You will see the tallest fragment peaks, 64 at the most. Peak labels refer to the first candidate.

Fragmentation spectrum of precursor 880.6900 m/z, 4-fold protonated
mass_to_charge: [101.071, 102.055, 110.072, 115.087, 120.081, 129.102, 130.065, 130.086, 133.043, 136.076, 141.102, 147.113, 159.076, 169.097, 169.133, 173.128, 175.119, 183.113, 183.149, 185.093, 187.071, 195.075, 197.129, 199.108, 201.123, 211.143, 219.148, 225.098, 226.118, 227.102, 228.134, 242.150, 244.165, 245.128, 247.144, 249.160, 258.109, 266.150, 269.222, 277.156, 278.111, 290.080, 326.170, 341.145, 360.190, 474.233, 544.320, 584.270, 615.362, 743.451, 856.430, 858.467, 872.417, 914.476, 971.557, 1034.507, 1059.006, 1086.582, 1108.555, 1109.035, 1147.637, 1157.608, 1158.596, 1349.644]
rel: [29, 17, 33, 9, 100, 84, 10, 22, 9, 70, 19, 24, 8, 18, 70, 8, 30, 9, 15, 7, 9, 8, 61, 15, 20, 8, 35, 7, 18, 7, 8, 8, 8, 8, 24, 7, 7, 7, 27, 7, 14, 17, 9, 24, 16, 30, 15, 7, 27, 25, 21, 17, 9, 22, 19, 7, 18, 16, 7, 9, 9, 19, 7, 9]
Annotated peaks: {"175.119": "y1 +R", "544.320": "y5", "615.362": "y6 +A", "743.451": "y7 +K", "858.467": "y8 +D", "971.557": "y9 +I", "1086.582": "y10 +D", "1157.608": "y11 +A", "914.476": "y17²⁺", "1059.006": "y19²⁺ +C(+57.02)E", "1108.555": "y20²⁺ +V", "247.144": "b2 +VF", "856.430": "y16-NH3²⁺", "219.148": "a2", "360.190": "internal PVY", "474.233": "internal PVYN", "101.071": "Imm-Q", "102.055": "Imm-E", "120.081": "Imm-F", "133.043": "Imm-C(cam)", "136.076": "Imm-Y"}
Ranked matches:
1) VFPVYNPATGEQVC(+57.02)EVQEADKADIDKAVQAAR at M+1	0.85
2) other	0.15
Modifications: carbamidomethylation on C14
Formula: C152H240N42O52S
Monoisotopic mass: 3517.7147 Da
Matched intensity: 45%
Backbone bonds with an ion: 12 of 31
Neutral mass: 3518.731 Da (M+1 peak)

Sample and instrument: Species sampled: Homo sapiens. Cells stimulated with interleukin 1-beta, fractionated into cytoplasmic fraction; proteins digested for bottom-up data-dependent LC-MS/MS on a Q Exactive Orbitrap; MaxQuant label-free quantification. Experimental condition: strain: HUVEC (primary human umbilical vein endothelial cells); material: endothelial cells; treatment: interleukin 1-beta; extract: cytoplasmic fraction; method: Q Exactive, data-dependent acquisition, label-free. Proteolysis: trypsin. Fragmented by HCD.